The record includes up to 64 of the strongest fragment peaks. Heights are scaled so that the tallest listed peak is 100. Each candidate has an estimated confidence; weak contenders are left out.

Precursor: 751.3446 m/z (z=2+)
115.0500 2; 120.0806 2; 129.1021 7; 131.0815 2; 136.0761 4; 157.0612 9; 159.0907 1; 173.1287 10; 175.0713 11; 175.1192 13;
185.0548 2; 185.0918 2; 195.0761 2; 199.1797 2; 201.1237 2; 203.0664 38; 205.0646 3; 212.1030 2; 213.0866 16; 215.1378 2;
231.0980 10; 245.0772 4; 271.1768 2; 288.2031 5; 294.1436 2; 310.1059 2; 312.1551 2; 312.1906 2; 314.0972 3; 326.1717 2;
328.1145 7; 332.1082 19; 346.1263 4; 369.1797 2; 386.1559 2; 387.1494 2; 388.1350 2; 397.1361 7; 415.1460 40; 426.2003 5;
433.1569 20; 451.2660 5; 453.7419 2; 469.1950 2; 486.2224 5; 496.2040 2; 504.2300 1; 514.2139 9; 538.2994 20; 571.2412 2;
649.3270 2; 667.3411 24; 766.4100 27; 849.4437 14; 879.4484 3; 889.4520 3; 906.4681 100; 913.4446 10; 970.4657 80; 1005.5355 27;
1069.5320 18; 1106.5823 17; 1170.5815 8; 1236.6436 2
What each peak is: 136.0761 [imm. Y], 173.1287 [int TV-CO], 175.0713 [a2], 175.1192 [y1], 185.0548 [b2-H2O], 201.1237 [int TV], 203.0664 [b2], 205.0646 [int GM[Oxidation]], 213.0866 [int ET-H2O], 231.0980 [int ET], 245.0772 [int DE], 271.1768 [y2-NH3], 288.2031 [y2], 314.0972 [b3-H2O], 328.1145 [int DET-H2O], 332.1082 [b3], 346.1263 [int DET], 415.1460 [b4-H2O], 433.1569 [b4], 451.2660 [y3], 514.2139 [b5-H2O], 538.2994 [y4], 571.2412 [b6-H2O], 649.3270 [y5-H2O], 667.3411 [y5], 766.4100 [y6], 849.4437 [y7-CH4SO], 906.4681 [y8-CH4SO], 913.4446 [y7], 970.4657 [y8], 1005.5355 [y9-CH4SO], 1069.5320 [y9], 1106.5823 [y10-CH4SO], 1170.5815 [y10]
First choice: SDETVGM[Oxidation]VESYLR, probability 0.99
Chemical formula: C62H100N16O25S
Share of listed intensity explained: 88%
Cleavages seen: 11 of 12

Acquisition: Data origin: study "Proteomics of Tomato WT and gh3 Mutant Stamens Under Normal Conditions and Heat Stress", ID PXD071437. organism=Solanum lycopersicum. The sample: strain: Micro-Tom; material: stamens from 10 mm floral buds. Proteins were cut into peptides with trypsin. The measurements were made on Q Exactive.